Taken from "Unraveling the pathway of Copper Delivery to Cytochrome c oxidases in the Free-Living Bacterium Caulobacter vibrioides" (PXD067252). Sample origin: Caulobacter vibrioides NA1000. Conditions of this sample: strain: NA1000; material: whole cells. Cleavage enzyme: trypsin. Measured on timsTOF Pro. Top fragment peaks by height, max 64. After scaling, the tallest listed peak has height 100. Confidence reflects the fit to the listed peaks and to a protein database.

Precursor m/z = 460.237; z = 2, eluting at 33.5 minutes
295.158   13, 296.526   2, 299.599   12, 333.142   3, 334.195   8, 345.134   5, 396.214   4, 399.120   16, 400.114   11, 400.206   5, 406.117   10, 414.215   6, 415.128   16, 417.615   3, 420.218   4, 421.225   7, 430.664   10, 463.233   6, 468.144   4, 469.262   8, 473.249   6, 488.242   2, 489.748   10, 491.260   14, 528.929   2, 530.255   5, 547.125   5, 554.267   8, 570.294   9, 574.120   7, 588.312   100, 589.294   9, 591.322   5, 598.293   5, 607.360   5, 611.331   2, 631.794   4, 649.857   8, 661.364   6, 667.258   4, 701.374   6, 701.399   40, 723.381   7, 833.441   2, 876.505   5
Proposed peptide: SMLPASWK (98%)
Formula: C42H66N10O11S; Backbone bonds with an ion: 4 of 7; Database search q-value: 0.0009; Protein: YcxB-like membrane protein (CCNA_00040, A0A0H3C547); Residues: 80-87; Neutral mass: 918.459 Da; Order not shown by the fragments: S1-M2, S6-K8
Assignments: 588.312 y5, 701.399 y6, 491.260 y4, 570.294 y5-H2O, 473.249 y4-H2O, 420.218 y3